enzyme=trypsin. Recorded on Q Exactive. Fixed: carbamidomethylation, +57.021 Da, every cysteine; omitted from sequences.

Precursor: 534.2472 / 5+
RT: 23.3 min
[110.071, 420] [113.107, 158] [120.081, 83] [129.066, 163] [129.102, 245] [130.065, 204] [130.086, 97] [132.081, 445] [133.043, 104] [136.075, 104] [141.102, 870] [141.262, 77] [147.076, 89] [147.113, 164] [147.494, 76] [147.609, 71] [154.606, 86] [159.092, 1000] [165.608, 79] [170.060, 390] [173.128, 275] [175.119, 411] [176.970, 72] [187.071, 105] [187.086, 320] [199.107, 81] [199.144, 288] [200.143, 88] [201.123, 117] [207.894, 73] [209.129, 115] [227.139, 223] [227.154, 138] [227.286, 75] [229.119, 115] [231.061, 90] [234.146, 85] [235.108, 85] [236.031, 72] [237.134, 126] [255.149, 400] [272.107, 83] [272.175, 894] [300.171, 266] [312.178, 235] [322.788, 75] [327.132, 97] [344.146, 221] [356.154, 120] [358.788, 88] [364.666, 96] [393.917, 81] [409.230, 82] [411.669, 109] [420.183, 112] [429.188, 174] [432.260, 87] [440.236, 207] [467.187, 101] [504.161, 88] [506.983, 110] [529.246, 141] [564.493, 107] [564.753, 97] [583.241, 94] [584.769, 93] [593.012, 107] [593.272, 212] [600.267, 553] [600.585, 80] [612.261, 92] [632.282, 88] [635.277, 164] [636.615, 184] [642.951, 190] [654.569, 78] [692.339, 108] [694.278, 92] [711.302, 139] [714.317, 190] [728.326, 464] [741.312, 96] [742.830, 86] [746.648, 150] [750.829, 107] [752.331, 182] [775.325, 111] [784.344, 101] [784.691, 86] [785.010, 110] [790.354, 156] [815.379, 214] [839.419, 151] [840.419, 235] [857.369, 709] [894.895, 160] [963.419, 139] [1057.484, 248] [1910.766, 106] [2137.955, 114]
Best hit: IWLDDVHCKGEEQSLEQCQHR
Reliability: high, 99%
Modifications: only the fixed ones
Molecular formula: C111H171N35O38S2
Mass error: +1.1 ppm
Matched intensity: 41%
Bond coverage: 13 of 20
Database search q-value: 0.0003
Precursor neutral mass: 2666.200 Da
Labelled peaks: 110.071: immonium H, 133.043: immonium C(cam), 159.092: immonium W, 175.119: y1, 272.175: a2, 300.171: b2, 312.178: y2, 344.146: int(LDD), 356.154: y5-NH3 2+, 364.666: y5 2+, 420.183: y6-H2O 2+, 429.188: y6 2+, 440.236: y3, 467.187: int(DDVH), 529.246: y8 2+, 583.241: y4-NH3, 593.272: y9 2+, 600.267: y4, 711.302: y5-NH3, 728.326: y5, 750.829: y12 2+, 752.331: y18 3+, 857.369: y6, 894.895: y14 2+, 963.419: y15 2+, 1057.484: y8